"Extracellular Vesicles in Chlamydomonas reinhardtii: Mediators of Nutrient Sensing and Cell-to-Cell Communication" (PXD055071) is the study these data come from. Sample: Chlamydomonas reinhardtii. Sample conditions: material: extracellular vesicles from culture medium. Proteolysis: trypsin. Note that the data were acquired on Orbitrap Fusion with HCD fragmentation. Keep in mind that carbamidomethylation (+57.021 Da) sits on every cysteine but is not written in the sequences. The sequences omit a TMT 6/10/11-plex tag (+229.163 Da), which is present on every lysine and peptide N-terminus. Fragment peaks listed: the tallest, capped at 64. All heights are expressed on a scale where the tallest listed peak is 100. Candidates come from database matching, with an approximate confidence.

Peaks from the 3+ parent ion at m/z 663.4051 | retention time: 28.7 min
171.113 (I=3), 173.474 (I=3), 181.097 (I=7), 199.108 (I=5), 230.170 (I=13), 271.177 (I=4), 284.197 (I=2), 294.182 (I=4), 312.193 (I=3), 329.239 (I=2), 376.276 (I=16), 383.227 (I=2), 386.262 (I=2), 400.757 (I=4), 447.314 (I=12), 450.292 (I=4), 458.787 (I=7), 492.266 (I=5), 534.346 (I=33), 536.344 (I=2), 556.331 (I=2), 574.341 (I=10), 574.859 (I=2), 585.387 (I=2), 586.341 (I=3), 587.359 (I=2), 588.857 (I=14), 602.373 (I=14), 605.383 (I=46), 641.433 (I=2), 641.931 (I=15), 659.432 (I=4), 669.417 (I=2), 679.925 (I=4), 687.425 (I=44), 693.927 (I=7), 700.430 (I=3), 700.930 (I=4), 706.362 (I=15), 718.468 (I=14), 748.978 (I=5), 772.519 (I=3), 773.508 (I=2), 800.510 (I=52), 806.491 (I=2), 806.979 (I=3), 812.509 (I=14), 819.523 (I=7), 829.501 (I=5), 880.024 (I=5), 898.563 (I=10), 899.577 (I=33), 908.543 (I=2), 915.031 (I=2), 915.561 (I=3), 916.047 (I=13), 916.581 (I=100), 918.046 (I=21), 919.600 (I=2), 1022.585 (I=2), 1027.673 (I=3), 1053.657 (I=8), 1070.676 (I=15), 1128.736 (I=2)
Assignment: FDVDIKPLPEK
Estimated confidence: confident, 99%
Formula: C85[13C]12H157N16[15N]3O24
Precursor error: -1.4 ppm
Explained intensity: 19%
Backbone bonds with an ion: 7 of 10
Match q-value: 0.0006
Protein match: RNA helicase (CHLRE_17g719000v5, A8JIJ1)
Location: 415-425
Protein's organism: Chlamydomonas reinhardtii
Order not fixed by the main ion series: V3-D4, P7-L8, P9-E10
Assignments:
  230.170 intact tag
  376.276 y1
  492.266 b2
  585.387 y6^2+
  588.857 b6^2+
  602.373 y3
  641.931 y7^2+
  693.927 b8^2+
  706.362 b4
  748.978 y9^2+
  806.491 y10^2+
  806.979 b10^2+
  812.509 y5